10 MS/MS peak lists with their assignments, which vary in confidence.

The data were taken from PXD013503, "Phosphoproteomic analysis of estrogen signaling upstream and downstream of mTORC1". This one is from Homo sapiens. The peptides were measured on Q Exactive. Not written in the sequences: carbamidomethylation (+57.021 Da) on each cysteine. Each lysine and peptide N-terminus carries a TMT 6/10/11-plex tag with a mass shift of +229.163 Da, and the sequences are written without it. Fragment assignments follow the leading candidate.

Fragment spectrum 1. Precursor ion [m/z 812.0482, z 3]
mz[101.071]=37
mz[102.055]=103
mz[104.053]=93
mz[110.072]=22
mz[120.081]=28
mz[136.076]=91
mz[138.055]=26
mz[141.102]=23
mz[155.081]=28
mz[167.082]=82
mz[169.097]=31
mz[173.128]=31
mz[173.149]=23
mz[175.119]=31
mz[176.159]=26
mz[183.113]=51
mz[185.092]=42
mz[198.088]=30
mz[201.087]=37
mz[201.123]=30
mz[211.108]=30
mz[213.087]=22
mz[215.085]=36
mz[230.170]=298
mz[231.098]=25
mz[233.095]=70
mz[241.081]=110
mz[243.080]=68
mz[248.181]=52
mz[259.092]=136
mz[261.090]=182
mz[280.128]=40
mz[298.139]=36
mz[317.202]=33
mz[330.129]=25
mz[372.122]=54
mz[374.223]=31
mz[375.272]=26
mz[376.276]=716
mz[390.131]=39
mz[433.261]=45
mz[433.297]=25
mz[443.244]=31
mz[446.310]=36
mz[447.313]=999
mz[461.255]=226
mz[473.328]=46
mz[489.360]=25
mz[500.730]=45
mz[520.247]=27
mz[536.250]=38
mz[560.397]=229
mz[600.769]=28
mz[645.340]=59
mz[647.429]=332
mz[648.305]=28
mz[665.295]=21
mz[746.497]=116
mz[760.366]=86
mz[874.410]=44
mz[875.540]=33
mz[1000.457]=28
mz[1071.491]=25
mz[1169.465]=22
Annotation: {"376.276": "y1 +K", "447.313": "y2 +A", "560.397": "y3 +L", "647.429": "y4 +S", "746.497": "y5 +V", "875.540": "y6 +E", "317.202": "b1 +S", "374.223": "b2 +G", "461.255": "b3 +S", "645.340": "b5 +PS", "760.366": "b6 +D", "874.410": "b7 +N", "1169.465": "b10 +S(ph)GA", "443.244": "b3-H2O", "1000.457": "b9-H3PO4", "1071.491": "b10-H3PO4", "433.261": "a3", "167.082": "internal SP-H2O", "173.128": "internal SL-CO", "183.113": "internal SL-H2O", "185.092": "internal SP", "201.087": "internal AE", "201.123": "internal SL", "231.098": "internal EE-CO", "233.095": "internal EM-CO", "241.081": "internal EE-H2O", "243.080": "internal EM-H2O", "259.092": "internal EE", "261.090": "internal EM", "330.129": "internal AEE", "372.122": "internal EEM-H2O", "390.131": "internal EEM", "102.055": "imm(E)", "104.053": "imm(M)", "230.170": "cleaved tag"}
Candidate: SGSPSDNS(ph)GAEEMEVSLAK with an M+1 precursor
Assignment confidence: 99%
Other possibilities: n/a

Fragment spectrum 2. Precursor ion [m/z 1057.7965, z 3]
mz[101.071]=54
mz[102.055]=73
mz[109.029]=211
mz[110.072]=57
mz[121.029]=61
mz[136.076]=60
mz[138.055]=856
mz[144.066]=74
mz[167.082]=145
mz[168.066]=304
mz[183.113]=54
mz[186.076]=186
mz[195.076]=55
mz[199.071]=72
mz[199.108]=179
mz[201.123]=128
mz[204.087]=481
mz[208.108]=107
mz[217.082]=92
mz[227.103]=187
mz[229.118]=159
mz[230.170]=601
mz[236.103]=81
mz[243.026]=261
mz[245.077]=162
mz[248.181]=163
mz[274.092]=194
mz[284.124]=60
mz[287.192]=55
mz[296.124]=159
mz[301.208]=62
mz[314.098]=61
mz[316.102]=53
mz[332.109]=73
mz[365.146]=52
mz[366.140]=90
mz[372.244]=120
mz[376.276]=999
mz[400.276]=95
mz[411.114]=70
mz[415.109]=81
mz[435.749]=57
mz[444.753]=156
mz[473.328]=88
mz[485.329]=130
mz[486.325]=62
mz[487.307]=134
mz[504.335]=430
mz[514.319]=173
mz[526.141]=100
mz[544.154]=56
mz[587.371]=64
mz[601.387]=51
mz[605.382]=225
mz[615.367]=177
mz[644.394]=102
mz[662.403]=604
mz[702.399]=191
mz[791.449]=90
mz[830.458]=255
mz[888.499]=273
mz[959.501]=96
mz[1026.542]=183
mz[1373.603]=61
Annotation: no assignments
Candidate: none found

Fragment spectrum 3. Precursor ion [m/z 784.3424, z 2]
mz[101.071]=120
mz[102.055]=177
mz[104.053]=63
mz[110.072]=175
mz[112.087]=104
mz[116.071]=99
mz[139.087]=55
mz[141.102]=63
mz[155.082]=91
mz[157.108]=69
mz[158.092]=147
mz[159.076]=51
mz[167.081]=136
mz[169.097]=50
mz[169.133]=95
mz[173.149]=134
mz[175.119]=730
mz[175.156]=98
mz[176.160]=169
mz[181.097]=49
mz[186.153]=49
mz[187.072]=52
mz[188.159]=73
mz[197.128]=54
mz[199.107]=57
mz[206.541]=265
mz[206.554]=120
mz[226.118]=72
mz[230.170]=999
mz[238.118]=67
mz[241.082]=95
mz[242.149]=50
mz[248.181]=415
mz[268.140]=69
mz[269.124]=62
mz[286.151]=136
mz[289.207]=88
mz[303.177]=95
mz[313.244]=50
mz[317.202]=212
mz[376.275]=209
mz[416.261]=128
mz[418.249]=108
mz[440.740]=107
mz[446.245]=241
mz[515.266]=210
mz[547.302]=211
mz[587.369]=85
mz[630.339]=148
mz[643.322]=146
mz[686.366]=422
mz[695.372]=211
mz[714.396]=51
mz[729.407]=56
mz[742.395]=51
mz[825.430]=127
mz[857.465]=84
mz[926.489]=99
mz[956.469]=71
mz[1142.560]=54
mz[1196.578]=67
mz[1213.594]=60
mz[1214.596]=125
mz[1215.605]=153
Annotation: {"175.119": "y1 +R", "303.177": "y2 +Q", "416.261": "y3 +L", "547.302": "y4 +M", "317.202": "b1 +S", "446.245": "b2 +E", "157.108": "y1-H2O", "158.092": "y1-NH3", "286.151": "y2-NH3", "630.339": "y5-H3PO4", "729.407": "y6-H3PO4", "857.465": "y7-H3PO4", "515.266": "b3-H3PO4", "643.322": "b4-H3PO4", "742.395": "b5-H3PO4", "289.207": "a1", "418.249": "a2", "101.071": "imm(Q)", "102.055": "imm(E)", "104.053": "imm(M)", "112.087": "imm(R-NH3)", "230.170": "cleaved tag"}
Candidate: SES(ph)QVT(ph)MLQR
Assignment confidence: 99%
Other possibilities: n/a

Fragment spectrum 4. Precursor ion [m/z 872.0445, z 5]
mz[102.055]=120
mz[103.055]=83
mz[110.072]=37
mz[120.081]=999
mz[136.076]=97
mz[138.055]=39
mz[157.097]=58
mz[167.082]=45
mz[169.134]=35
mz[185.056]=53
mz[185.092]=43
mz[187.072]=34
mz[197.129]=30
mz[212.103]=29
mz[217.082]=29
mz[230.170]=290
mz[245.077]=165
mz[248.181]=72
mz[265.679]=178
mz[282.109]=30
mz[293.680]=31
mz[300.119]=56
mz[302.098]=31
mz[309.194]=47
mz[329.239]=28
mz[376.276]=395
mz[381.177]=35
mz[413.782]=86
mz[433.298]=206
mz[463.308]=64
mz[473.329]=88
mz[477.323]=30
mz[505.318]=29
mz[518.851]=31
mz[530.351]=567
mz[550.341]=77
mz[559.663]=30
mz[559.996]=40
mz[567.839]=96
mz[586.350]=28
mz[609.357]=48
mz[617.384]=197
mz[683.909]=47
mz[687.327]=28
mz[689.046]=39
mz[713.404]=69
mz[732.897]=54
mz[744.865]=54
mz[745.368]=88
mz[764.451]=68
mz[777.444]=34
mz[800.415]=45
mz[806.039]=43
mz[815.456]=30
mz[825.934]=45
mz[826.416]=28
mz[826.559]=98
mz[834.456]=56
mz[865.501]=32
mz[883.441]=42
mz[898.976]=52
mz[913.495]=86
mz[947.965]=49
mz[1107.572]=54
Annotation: {"376.276": "y1 +K", "433.298": "y2 +G", "530.351": "y3 +P", "265.679": "y3 2+", "617.384": "y4 +S", "309.194": "y4 2+", "764.451": "y5 +F", "865.501": "y6 +T", "815.456": "y10 2+", "1107.572": "y16 2+", "329.239": "b1 +V", "567.839": "b6 2+", "732.897": "b9 2+ +TND", "825.934": "b11 2+ +GE", "883.441": "b12 2+ +D", "947.965": "b13 2+ +E", "826.559": "b4-H3PO4", "413.782": "b4-H3PO4 2+", "518.851": "b6-H3PO4 2+", "609.357": "b7-H2O 2+", "683.909": "b9-H3PO4 2+", "834.456": "b12-H3PO4 2+", "898.976": "b13-H3PO4 2+", "157.097": "internal PS-CO", "167.082": "internal PS-H2O", "169.134": "internal VP-CO", "185.092": "internal PS", "187.072": "internal GE", "197.129": "internal VP", "217.082": "internal ED-CO", "245.077": "internal ED", "282.109": "internal PSD-H2O", "300.119": "internal PSD", "302.098": "internal DGE", "102.055": "imm(E)", "120.081": "imm(F)", "136.076": "imm(Y)", "230.170": "cleaved tag"}
Candidate: VKAS(ph)PITNDGEDEFVPSDGLDKDEYTFSPGK with an M+2 precursor
Assignment confidence: 99%
Other possibilities: n/a

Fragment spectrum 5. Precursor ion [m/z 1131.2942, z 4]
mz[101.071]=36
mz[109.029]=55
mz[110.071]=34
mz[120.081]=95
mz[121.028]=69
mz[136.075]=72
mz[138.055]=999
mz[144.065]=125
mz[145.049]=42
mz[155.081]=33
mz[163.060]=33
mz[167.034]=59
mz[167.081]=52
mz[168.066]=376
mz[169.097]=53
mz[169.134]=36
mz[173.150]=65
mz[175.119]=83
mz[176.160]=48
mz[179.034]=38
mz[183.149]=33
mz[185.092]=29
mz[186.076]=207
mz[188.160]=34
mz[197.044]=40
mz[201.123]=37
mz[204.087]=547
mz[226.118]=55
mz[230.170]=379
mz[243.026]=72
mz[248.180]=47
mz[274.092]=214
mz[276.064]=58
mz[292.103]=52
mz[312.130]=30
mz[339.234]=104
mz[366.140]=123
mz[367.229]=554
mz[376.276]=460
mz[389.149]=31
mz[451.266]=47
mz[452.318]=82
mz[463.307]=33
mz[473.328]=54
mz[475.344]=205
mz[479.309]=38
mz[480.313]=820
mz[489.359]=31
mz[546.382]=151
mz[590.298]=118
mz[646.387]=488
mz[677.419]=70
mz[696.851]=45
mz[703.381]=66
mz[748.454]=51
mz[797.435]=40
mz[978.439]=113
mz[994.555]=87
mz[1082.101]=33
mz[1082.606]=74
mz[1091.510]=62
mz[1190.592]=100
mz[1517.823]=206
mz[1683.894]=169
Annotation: no assignments
Candidate: unassigned

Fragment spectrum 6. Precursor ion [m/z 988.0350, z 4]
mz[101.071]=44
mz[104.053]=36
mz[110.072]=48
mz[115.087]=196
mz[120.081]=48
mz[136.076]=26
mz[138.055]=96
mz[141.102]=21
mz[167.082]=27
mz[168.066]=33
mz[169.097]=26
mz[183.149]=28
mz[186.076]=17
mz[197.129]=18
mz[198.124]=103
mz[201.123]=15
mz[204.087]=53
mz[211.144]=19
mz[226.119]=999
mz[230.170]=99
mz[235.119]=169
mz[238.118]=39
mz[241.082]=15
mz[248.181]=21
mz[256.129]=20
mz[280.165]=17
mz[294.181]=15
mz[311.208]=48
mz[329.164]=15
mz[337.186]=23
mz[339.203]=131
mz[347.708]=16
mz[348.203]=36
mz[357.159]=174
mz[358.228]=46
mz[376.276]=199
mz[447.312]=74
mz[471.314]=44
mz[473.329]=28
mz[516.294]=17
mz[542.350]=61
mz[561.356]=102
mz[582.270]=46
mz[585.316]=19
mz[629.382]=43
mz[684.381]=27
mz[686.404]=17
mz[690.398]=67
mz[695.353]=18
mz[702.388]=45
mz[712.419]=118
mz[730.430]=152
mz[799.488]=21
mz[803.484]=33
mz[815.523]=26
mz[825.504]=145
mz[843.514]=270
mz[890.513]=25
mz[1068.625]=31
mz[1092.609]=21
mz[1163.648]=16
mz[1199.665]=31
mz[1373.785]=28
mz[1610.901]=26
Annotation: no assignments
Candidate: unknown

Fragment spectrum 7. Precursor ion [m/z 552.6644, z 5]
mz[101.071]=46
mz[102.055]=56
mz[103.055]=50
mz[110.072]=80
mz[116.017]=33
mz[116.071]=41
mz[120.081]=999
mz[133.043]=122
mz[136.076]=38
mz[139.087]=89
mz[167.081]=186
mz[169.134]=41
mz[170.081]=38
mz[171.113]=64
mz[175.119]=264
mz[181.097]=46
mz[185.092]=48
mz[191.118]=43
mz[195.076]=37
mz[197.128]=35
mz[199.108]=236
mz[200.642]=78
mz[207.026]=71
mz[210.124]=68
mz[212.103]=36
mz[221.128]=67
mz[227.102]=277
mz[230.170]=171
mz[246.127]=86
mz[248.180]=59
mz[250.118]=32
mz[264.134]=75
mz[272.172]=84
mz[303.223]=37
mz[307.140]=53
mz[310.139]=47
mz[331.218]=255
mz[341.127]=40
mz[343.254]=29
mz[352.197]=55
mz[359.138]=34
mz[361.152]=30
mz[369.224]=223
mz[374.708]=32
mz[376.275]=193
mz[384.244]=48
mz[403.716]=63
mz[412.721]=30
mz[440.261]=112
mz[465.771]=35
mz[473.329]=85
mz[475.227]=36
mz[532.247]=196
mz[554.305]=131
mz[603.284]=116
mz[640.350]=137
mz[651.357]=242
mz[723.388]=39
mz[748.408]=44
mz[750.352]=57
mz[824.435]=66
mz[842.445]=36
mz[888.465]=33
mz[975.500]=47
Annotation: {"175.119": "y1 +R", "272.172": "y2 +P", "369.224": "y3 +P", "440.261": "y4 +A", "554.305": "y5 +N", "651.357": "y6 +P", "748.408": "y7 +P", "374.708": "y7 2+", "331.218": "b1 +T", "640.350": "b4 +PPD", "842.445": "b6 +TT", "352.197": "y3-NH3", "888.465": "y9-H3PO4", "975.500": "y10-H3PO4", "723.388": "b5-H2O", "824.435": "b6-H2O", "303.223": "a1", "171.113": "internal PT-CO", "181.097": "internal PT-H2O", "199.108": "internal PT", "212.103": "internal PN", "227.102": "internal PE", "310.139": "internal PPD", "341.127": "internal PTC-H2O", "359.138": "internal PTC", "361.152": "internal CLS", "102.055": "imm(E)", "120.081": "imm(F)", "133.043": "imm(C(cam))", "230.170": "cleaved tag"}
Candidate: TPPDTTFPEPTCLSAS(ph)PPNAPPR
Assignment confidence: 90%
Other possibilities: TPPDTTFPEPTCLS(ph)ASPPNAPPR (prob. 5%)

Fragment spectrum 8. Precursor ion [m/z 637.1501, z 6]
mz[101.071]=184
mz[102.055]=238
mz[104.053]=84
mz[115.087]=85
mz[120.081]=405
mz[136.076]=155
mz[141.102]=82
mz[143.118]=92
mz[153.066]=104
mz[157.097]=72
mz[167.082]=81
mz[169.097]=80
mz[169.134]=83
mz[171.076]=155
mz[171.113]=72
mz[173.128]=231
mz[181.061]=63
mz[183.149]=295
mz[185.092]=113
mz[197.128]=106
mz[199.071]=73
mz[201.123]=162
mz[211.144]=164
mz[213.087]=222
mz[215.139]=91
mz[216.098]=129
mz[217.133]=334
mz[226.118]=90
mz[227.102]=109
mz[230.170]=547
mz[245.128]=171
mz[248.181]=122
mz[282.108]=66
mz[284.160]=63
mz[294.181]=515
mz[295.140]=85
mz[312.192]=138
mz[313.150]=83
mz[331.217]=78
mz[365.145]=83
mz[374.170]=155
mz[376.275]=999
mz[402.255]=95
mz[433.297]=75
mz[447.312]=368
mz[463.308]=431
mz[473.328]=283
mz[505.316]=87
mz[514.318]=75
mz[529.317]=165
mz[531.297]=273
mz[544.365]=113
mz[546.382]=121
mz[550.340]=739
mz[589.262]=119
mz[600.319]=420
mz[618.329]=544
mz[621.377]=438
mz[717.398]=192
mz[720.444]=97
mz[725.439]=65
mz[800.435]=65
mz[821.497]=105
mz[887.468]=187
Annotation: no assignments
Candidate: unidentified

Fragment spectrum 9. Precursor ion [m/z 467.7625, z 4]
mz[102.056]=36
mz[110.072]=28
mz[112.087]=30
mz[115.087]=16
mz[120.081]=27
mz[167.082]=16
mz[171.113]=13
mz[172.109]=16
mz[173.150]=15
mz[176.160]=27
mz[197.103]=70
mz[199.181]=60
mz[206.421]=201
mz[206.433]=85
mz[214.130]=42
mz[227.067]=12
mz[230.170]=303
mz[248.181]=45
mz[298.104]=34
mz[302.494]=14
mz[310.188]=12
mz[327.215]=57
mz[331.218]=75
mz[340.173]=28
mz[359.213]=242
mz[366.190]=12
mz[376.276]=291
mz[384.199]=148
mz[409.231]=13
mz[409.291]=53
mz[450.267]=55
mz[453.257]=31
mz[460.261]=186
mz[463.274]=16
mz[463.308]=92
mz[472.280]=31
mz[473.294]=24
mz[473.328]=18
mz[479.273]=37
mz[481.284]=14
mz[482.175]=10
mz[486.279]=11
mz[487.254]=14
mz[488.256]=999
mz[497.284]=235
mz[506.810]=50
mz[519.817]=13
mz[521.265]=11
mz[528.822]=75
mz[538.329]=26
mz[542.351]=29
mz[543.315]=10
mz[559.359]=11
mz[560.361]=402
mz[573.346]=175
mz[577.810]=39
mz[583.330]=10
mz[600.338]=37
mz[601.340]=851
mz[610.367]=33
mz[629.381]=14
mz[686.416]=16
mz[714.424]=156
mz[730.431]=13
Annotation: {"376.276": "y1 +K", "463.308": "y2 +S", "560.361": "y3 +P", "521.265": "y7 2+", "577.810": "y8 2+ +L", "359.213": "b1 +E", "488.256": "b2 +E", "601.340": "b3 +L", "714.424": "b4 +L", "542.351": "y3-H2O", "629.381": "y4-H3PO4", "730.431": "y5-H3PO4", "472.280": "y7-H3PO4 2+", "528.822": "y8-H3PO4 2+", "583.330": "b3-H2O", "331.218": "a1", "460.261": "a2", "573.346": "a3", "171.113": "internal LG", "214.130": "internal GR", "327.215": "internal LGR", "482.175": "internal GRTS(ph)", "102.056": "imm(E)", "112.087": "imm(R-NH3)", "230.170": "cleaved tag"}
Candidate: EELLLGRTS(ph)PSK
Assignment confidence: 90%
Other possibilities: EELLLGRT(ph)SPSK (prob. 5%)

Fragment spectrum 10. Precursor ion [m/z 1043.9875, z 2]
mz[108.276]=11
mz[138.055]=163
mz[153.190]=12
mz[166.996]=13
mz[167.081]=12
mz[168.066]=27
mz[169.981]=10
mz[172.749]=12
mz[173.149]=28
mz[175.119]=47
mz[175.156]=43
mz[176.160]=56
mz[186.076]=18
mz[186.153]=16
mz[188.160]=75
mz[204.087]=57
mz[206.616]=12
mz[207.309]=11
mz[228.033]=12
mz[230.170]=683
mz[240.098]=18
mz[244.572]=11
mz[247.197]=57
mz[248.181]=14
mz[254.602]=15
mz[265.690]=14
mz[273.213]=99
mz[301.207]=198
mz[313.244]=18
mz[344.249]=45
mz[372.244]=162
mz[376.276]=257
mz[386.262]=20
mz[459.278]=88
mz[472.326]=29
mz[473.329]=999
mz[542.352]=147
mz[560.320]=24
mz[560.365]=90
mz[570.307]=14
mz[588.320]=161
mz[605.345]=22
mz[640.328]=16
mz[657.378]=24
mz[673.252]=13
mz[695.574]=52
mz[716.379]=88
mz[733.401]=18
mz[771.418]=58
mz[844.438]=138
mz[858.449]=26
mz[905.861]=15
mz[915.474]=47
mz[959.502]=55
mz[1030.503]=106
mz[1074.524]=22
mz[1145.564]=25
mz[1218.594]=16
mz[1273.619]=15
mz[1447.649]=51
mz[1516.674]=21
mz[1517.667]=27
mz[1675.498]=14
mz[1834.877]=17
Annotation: {"376.276": "y1 +K", "473.329": "y2 +P", "640.328": "y3 +S(ph)", "301.207": "b1 +A", "372.244": "b2 +A", "459.278": "b3 +S", "588.320": "b4 +E", "716.379": "b5 +Q", "844.438": "b6 +Q", "915.474": "b7 +A", "1030.503": "b8 +D", "1447.649": "b13", "542.352": "y3-H3PO4", "657.378": "y4-H3PO4", "771.418": "y6-H3PO4", "858.449": "y7-H3PO4", "959.502": "y8-H3PO4", "1074.524": "y9-H3PO4", "1145.564": "y10-H3PO4", "1273.619": "y11-H3PO4", "570.307": "b4-H2O", "1516.674": "b14-H3PO4", "273.213": "a1", "344.249": "a2", "560.320": "a4", "230.170": "cleaved tag", "1517.667": "b14-H3PO4 isotope"}
Candidate: AASEQQADTSGGDS(ph)PK
Assignment confidence: 99%
Other possibilities: n/a